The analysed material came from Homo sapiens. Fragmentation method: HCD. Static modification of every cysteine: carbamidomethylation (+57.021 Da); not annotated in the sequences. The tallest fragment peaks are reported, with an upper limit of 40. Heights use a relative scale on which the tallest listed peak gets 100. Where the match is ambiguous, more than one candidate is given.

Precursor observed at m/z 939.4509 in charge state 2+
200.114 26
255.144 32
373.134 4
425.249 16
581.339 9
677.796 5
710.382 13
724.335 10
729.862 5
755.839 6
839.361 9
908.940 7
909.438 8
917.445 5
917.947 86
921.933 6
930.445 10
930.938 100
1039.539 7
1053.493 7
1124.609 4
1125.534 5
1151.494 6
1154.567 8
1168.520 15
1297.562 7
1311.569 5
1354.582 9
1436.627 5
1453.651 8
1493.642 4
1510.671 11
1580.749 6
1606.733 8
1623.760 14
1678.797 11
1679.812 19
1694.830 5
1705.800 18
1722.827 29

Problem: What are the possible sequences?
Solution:
#1 [+43.0058]-RPTPNDDTLDEGVGLVH (confident)

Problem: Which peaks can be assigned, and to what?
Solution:
mz,ion
255.144,y2
425.249,y4
581.339,y6
710.382,y7
1039.539,y10
1154.567,y11
1678.797,y16
200.114,b1
724.335,b6
839.361,b7
1053.493,b9
1168.520,b10
1297.562,b11
1354.582,b12
677.796,b12^2+
1453.651,b13
1510.671,b14
755.839,b14^2+
1623.760,b15
1722.827,b16
1151.494,b10-17
1436.627,b13-17
1493.642,b14-17
1606.733,b15-17
1705.800,b16-17
1694.830,a16
930.445,prec-18^2+
930.938,prec-17^2+
1679.812,y16 isotope